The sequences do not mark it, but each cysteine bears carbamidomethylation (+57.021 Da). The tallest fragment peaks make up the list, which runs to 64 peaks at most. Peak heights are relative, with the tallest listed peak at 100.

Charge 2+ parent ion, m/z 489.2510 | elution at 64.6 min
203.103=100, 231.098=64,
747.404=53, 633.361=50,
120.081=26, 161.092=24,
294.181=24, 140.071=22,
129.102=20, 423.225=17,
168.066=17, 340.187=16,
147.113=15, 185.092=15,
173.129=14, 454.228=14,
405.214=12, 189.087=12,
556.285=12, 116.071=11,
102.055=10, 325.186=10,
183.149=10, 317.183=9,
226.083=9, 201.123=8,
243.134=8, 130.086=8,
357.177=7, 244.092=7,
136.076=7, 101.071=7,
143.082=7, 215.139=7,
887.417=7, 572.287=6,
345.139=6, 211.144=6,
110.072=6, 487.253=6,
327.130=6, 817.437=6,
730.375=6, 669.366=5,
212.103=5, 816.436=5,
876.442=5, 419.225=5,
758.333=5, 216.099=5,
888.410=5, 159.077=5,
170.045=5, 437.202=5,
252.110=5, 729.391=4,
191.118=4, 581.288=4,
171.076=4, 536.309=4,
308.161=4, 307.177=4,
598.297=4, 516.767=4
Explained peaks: 102.055 -> imm(E), 120.081 -> imm(F), 129.102 -> y1-H2O, 130.086 -> y1-NH3, 147.113 -> y1, 183.149 -> int. PI-CO, 203.103 -> a2, 211.144 -> int. PI, 212.103 -> int. NP, 215.139 -> int. IE-CO, 216.099 -> int. EN-CO, 226.083 -> int. EN-H2O, 231.098 -> b2, 243.134 -> int. IE, 244.092 -> int. EN, 294.181 -> y2, 317.183 -> y5(2+), 325.186 -> int. NPI, 327.130 -> b3-H2O, 340.187 -> int. PIE, 345.139 -> b3, 405.214 -> y3-H2O, 423.225 -> y3, 454.228 -> int. ENPI, 487.253 -> int. PIEF, 536.309 -> y4, 633.361 -> y5, 729.391 -> y6-H2O, 730.375 -> y6-NH3, 747.404 -> y6, 876.442 -> y7
Peptide call: TENPIEFK
Confidence in the match: confident
PTMs: none | Precursor error: +0.9 ppm | Explained intensity: 67% | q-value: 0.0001 | Protein match: Progestagen associated endometrial protein (PAEP, F6YKN5) | Species: Macaca mulatta | Stretches of unproven order: none
Likely co-fragmented peptide: TSLENTFIHNTGK [z=3] - 189.087 -> b2, 419.225 -> y4, 556.285 -> y5, 669.366 -> y6, 816.436 -> y7

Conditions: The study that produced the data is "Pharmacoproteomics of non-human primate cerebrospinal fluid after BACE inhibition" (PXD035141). The analysed material came from Macaca mulatta. Recorded for this sample: material: cerebrospinal fluid. Proteins were digested with trypsin. Instrument: Q Exactive; fragmentation: HCD.